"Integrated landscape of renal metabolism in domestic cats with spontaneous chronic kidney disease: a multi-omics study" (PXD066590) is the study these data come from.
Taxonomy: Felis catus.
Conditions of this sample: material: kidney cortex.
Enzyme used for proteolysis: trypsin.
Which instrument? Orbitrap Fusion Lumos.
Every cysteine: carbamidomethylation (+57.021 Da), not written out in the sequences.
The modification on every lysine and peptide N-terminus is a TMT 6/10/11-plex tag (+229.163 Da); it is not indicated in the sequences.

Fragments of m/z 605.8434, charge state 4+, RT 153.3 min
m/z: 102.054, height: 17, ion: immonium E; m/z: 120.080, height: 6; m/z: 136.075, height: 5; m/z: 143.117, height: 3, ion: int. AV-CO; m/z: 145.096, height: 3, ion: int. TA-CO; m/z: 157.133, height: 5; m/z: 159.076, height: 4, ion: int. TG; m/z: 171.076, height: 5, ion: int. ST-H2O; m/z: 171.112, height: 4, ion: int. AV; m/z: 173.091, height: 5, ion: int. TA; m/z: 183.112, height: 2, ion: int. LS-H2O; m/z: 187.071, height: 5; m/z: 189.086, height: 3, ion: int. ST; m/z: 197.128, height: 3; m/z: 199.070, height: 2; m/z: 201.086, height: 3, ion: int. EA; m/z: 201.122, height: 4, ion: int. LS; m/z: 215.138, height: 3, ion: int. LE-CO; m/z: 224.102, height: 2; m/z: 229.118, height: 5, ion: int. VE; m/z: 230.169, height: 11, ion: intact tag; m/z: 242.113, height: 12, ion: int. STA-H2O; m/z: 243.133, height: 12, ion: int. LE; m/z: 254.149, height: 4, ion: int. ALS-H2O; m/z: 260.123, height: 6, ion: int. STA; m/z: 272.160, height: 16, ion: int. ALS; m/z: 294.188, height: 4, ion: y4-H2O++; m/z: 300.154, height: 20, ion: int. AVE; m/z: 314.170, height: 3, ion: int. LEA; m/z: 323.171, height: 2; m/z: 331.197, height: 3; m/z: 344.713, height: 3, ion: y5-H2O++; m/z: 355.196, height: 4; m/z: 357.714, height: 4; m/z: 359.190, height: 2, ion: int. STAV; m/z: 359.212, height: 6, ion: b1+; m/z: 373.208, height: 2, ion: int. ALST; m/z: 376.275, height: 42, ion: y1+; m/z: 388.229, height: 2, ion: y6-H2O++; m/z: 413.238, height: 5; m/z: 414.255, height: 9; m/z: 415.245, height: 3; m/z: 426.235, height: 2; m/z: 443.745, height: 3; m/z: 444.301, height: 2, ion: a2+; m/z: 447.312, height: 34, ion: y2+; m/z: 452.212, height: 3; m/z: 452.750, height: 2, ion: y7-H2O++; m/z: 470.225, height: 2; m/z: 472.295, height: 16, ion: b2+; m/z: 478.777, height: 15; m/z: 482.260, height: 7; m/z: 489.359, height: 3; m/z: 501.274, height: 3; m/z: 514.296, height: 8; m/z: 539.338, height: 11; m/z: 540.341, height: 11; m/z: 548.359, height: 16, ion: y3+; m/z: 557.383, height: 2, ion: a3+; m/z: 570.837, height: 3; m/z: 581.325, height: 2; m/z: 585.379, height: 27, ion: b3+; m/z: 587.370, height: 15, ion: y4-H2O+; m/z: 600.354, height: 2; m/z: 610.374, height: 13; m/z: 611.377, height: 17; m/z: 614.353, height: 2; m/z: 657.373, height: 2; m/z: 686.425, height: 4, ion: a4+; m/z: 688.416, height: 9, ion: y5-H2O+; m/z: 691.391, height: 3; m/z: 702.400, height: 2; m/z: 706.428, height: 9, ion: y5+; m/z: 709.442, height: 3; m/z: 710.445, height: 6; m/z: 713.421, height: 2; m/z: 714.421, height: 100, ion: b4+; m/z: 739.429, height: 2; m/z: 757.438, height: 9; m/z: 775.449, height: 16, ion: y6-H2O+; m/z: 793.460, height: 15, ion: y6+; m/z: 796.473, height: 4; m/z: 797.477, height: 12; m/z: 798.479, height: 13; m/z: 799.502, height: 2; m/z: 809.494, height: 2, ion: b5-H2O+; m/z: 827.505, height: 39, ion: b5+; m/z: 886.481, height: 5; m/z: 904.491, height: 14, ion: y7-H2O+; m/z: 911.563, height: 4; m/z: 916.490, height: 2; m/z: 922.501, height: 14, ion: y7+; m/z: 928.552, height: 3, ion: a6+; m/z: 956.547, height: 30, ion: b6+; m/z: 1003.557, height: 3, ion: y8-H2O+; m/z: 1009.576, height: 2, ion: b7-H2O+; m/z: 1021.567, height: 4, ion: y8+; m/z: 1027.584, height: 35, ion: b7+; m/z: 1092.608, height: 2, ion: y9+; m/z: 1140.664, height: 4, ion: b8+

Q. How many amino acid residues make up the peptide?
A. The peptide has 19 residues.

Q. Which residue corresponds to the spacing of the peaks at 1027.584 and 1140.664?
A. The match is leucine or isoleucine (L/I): gap 113.080, residue mass 113.084.

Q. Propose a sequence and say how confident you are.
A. ELLELEALSTAVESTGTAK (confident, 99%)

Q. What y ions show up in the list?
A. y1, y2, y3, y5, y6, y7, y8 and y9.